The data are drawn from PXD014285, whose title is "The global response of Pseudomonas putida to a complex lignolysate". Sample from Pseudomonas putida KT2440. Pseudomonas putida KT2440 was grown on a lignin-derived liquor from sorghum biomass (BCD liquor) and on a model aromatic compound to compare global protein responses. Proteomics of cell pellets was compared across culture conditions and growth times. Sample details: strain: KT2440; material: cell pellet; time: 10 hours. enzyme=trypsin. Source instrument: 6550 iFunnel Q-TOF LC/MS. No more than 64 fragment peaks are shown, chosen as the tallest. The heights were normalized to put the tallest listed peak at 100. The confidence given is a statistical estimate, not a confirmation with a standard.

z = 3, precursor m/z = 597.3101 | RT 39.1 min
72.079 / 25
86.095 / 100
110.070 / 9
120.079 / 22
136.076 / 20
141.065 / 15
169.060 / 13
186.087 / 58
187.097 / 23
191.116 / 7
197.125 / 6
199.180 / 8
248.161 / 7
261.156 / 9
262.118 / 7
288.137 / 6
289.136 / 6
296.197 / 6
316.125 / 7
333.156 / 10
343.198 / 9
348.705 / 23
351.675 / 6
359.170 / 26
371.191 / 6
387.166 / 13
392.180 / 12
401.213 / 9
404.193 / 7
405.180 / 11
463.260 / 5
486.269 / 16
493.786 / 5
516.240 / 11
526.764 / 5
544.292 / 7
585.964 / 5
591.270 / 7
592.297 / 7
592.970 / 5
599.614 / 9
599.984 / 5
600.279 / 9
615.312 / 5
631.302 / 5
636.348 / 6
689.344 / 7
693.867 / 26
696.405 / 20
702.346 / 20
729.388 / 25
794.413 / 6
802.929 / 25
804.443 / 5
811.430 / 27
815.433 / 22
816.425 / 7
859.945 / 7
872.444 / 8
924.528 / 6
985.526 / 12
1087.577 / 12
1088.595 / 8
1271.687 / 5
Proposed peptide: ANFADAIYLDPLTHTK
Confidence: highly likely, 90%
Mods: none
Theoretical neutral mass: 1788.9046 Da
Intensity explained: 60%
Backbone bonds with an ion: 11 of 15
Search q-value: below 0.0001
Protein: Branched-chain-amino-acid aminotransferase (ilvE, Q88H54)
Organism: Pseudomonas putida
Peak identities: 86.095 imm L/I, 186.087 b2, 811.430 y7, 693.867 y12 2+, 729.388 y13 2+, 802.929 y14 2+, 348.705 y6 2+, 120.079 imm F, 696.405 y6, 136.076 imm Y, 486.269 y4, 387.166 b4-NH3, 169.060 b2-NH3, 392.180 YLD internal, 1087.577 y9, 405.180 FADA internal, 333.156 b3, 110.070 imm H, 262.118 NF internal, 316.125 b3-NH3, 859.945 y15 2+, 248.161 y2, 404.193 b4, 544.292 y9 2+, 636.348 y11 2+, 794.413 y7-NH3, 371.191 ADAI internal, 924.528 y8, 1271.687 y11